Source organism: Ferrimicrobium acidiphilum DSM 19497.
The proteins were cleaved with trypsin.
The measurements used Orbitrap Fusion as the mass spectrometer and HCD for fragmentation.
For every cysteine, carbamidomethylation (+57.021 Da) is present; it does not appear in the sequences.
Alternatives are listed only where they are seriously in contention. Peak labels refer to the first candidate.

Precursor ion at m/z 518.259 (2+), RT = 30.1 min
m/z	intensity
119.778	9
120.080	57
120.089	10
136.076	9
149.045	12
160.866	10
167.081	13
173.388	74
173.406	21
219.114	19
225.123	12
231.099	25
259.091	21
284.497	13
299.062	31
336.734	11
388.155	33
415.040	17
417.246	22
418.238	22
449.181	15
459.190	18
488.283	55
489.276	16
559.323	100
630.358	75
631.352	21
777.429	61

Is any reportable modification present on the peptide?
No modification to report.

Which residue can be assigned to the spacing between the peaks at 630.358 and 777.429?
The match is phenylalanine (F): gap 147.071, residue mass 147.068.

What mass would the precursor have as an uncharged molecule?
That works out to 1034.503 Da: (m/z − 1.00728) × 2.

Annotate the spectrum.
417.246 (y3 +LER); 488.283 (y4 +A); 559.323 (y5 +A); 630.358 (y6 +A); 777.429 (y7 +F); 259.091 (b2 +EE); 388.155 (b3-18); 459.190 (b4-18); 231.099 (a2); 219.114 (internal-FA); 120.080 (immonium F)

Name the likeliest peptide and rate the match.
EEFAAALER (prob. 0.99)